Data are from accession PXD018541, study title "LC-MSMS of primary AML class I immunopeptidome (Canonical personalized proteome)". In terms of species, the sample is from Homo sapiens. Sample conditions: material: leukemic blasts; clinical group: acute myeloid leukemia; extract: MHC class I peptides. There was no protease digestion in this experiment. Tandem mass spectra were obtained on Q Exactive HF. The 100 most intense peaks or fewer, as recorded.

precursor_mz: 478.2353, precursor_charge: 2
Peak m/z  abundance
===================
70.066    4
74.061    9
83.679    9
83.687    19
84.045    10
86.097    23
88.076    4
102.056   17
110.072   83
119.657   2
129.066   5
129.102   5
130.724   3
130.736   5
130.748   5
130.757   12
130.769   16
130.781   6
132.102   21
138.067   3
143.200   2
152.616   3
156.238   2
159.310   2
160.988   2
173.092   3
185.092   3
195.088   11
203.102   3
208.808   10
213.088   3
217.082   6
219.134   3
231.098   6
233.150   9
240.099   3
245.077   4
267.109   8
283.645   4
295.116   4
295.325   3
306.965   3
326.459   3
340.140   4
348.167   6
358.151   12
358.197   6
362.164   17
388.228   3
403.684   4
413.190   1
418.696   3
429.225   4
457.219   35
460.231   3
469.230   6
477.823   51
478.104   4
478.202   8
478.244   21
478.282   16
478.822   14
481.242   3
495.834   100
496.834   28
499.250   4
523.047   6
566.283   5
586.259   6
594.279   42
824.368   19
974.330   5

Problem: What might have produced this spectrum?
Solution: HGYVHETL, very strong

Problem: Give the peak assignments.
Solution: immonium T 74.061, immonium E-H2O 84.045, immonium L/I 86.097, immonium E 102.056, immonium H 110.072, y1 132.102, b2 195.088, ET-CO internal 203.102, ET-H2O internal 213.088, ET internal 231.098, y2 233.150, HE internal 267.109, b3-H2O 340.140, b3 358.151, b6(2+) 362.164, b7-H2O(2+) 403.684, a4 429.225, b4 457.219, prec-H2O(2+) 469.230, y4-H2O 481.242, y4 499.250, a5 566.283, b5 594.279, b7 824.368

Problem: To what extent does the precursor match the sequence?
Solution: The calculated m/z comes out at 478.2352, for an error of +0.1 ppm.

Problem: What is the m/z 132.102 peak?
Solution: m/z 132.102 is identified as y1, representing the last residue (L), charge 1+.

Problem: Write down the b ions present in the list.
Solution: b2, b3, b4, b5, b6 and b7.